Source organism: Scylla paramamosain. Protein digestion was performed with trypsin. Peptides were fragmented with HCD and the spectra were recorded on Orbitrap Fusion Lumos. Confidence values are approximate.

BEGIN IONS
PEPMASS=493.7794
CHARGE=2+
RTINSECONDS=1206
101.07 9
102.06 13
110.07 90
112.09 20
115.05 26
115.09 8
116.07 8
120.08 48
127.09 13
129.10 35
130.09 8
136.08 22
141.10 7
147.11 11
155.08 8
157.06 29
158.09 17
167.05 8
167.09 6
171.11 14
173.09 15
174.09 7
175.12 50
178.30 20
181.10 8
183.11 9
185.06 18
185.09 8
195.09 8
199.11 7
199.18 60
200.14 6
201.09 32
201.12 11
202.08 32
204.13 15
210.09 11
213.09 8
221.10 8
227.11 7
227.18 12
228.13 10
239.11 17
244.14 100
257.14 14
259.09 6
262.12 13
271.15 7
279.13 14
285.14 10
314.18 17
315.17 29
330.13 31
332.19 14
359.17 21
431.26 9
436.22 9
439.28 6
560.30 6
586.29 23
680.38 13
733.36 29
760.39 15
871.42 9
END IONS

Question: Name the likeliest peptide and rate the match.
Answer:
  LIAEEVQGK: 0.99

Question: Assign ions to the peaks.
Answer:
101.07 → Q immonium
102.06 → E immonium
129.10 → y1-18
130.09 → y1-17
147.11 → y1
199.18 → a2
204.13 → y2
227.18 → b2
314.18 → y3-18
315.17 → y3-17
332.19 → y3
431.26 → y4
560.30 → y5
760.39 → y7

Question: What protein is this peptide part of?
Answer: Small ribosomal subunit protein eS1 (O3P69_017475, A0AAW0TZ21), residues 89 to 97.

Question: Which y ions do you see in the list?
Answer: y1, y2, y3, y4, y5 and y7.

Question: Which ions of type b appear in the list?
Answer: b2.